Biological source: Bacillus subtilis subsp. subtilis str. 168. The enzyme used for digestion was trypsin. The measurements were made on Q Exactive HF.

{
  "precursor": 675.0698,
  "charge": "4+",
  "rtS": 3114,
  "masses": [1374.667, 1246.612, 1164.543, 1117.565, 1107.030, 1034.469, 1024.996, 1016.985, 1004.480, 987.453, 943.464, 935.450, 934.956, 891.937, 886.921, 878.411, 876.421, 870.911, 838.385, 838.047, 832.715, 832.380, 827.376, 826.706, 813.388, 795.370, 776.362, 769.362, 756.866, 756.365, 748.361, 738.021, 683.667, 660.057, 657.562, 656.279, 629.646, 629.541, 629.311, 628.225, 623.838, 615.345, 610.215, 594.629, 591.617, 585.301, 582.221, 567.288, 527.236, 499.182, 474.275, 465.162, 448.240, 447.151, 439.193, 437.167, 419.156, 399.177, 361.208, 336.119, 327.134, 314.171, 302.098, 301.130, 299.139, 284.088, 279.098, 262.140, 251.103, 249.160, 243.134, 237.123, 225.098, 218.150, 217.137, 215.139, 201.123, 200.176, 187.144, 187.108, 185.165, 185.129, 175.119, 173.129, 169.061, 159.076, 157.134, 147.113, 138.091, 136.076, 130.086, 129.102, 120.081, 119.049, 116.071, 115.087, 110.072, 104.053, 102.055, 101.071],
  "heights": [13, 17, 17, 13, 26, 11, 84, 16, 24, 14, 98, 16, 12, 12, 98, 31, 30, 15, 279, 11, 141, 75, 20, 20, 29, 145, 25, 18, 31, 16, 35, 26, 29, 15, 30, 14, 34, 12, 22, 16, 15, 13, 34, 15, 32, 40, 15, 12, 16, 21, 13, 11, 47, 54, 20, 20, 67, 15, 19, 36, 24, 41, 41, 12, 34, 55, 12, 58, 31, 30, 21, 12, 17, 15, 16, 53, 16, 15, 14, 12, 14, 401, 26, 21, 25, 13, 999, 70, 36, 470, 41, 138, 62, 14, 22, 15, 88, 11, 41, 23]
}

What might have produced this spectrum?
AIEGDYYIFNHQEIQQYHSVDK
Probability: 99%
Other contenders: none in contention

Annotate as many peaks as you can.
ion	m/z
imm(Q)	101.071
imm(E)	102.055
imm(H)	110.072
imm(F)	120.081
y1-H2O	129.102
y1-NH3	130.086
imm(Y)	136.076
y1	147.113
a2	157.134
b2	185.129
int(SV)	187.108
int(IE-CO)	215.139
int(HS)	225.098
int(IE)	243.134
int(DY-CO)	251.103
y2	262.140
int(DY)	279.098
int(EGD-H2O)	284.088
int(YY-CO)	299.139
int(YH)	301.130
int(EGD)	302.098
b3	314.171
int(YY)	327.134
int(GDY)	336.119
y3	361.208
int(FNH)	399.177
int(HSVD)	439.193
y4	448.240
int(EGDY)	465.162
int(GDYY)	499.182
int(FNHQ)	527.236
y5-H2O	567.288
y5	585.301
y14+++	591.617
y15+++	629.311
y15+++ isotope	629.646
y16+++	683.667
y17+++	738.021
y6	748.361
y12++	756.365
y18+++	776.362
y19+++	795.370
y13++	813.388
y20+++	838.385
y7	876.421
y14-NH3++	878.411
y14++	886.921
y15-NH3++	934.956
y15-NH3++ isotope	935.450
y15++	943.464
y8-NH3	987.453
y8	1004.480
y16++	1024.996
y9	1117.565
y10	1246.612
y11	1374.667

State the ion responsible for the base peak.
At m/z 157.134 the ion is a2, which denotes the first 2 residues (AI), charge 1+, minus CO.

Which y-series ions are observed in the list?
y1, y2, y3, y4, y5, y6, y7, y8, y9, y10, y11, y12, y13, y14, y15, y16, y17, y18, y19 and y20.